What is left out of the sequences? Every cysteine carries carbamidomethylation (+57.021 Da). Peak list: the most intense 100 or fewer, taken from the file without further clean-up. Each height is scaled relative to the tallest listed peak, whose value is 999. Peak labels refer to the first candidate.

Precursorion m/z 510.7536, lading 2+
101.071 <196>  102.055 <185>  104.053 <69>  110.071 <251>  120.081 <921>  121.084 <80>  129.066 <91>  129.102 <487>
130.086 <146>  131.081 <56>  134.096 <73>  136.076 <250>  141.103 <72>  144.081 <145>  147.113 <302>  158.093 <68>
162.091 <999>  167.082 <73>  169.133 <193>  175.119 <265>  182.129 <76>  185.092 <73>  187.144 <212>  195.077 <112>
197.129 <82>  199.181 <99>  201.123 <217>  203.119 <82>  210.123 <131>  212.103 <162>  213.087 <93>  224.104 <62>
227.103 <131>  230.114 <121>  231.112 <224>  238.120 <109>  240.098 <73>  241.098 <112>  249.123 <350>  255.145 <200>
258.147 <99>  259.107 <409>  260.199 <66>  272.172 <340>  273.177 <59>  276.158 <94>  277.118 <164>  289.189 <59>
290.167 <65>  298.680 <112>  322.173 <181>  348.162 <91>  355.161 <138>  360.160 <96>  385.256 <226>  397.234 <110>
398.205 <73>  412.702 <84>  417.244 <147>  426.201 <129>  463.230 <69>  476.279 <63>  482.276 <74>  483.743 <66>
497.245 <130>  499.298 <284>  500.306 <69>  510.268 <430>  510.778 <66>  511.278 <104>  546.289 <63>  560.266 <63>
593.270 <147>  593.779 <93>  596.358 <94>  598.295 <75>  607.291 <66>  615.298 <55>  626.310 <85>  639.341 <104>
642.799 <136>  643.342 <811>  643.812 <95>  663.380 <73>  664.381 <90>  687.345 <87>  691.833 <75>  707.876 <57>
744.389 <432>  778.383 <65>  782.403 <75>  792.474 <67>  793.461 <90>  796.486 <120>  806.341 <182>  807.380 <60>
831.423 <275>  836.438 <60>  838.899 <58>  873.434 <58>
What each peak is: 147.113 = y_1 | 289.189 = y_3 | 417.244 = y_4 | 546.289 = y_5 | 643.342 = y_6 | 322.173 = y_6++ | 744.389 = y_7 | 831.423 = y_8 | 277.118 = b_2 | 129.102 = y_1-H2O | 130.086 = y_1-NH3 | 201.123 = y_2-NH3 | 626.310 = y_6-NH3 | 259.107 = b_2-H2O | 360.160 = b_3-H2O | 162.091 = a_1 | 249.123 = a_2 | 355.161 = internal PEQ | 426.201 = internal PEQA | 101.071 = imm Q | 102.055 = imm E | 120.081 = imm F | 121.084 = imm F 13C
Best hit: [Acetyl]-FSTPEQAAK
Confidence: very strong
Elemental formula: C45H69N11O16
Theoretical neutral mass: 1019.4924 Da
Precursor mass error: +0.3 ppm
Explained intensity: 44%
Backbone bonds with an ion: 7 of 8
Taxon: Homo sapiens
Order taken from the database: none

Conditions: This sample is of Homo sapiens origin. Digestion of the proteins employed trypsin. Ions fragmented via HCD.